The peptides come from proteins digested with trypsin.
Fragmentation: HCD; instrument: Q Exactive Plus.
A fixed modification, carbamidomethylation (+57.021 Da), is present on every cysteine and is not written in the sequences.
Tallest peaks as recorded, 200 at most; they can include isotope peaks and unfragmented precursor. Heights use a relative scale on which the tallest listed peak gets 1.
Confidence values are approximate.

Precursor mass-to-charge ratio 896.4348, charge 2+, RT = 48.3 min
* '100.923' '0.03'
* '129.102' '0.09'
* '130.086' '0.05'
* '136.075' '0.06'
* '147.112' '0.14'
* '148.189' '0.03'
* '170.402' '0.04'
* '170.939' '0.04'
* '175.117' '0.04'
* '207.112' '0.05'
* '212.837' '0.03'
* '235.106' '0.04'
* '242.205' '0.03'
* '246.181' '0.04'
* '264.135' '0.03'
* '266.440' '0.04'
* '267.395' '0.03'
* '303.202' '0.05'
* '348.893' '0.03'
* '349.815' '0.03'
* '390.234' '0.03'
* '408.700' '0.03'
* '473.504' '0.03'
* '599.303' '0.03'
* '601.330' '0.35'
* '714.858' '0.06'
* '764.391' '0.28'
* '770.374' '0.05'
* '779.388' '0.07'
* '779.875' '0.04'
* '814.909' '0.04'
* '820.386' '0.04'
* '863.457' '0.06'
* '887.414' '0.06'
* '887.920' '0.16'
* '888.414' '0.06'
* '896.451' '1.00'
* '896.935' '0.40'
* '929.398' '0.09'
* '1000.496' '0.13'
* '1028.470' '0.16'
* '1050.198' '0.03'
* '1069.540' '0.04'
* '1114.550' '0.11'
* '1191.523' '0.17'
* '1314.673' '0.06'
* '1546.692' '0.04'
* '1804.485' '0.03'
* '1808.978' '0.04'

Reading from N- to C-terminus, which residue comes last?
Lysine, K.

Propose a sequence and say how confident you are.
YAENSLNHVYPNSGVK (confident)

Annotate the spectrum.
y1-H2O (129.102), y1-NH3 (130.086), imm. Y (136.075), y1 (147.112), a2 (207.112), b2 (235.106), y2 (246.181), y3 (303.202), y4 (390.234), y6 (601.330), y13(2+) (714.858), y7 (764.391), y14-H2O(2+) (770.374), y14(2+) (779.388), y15(2+) (814.909), y8 (863.457), precursor-H2O(2+) (887.414), precursor-NH3(2+) (887.920), b8 (929.398), b9 (1028.470), y10 (1114.550), b10 (1191.523), y12 (1314.673), b14 (1546.692)

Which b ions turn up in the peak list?
b2, b8, b9, b10 and b14.

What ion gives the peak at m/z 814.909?
For m/z 814.909, the assignment is y15(2+): the last 15 residues (AENSLNHVYPNSGVK), charge 2+.

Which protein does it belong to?
phosphoenolpyruvate carboxylase (MARPO_0030s0078, A0A2R6X8A9), residues 462 to 477.

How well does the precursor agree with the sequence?
Theoretical m/z = 896.4367, thus error = -2.1 ppm.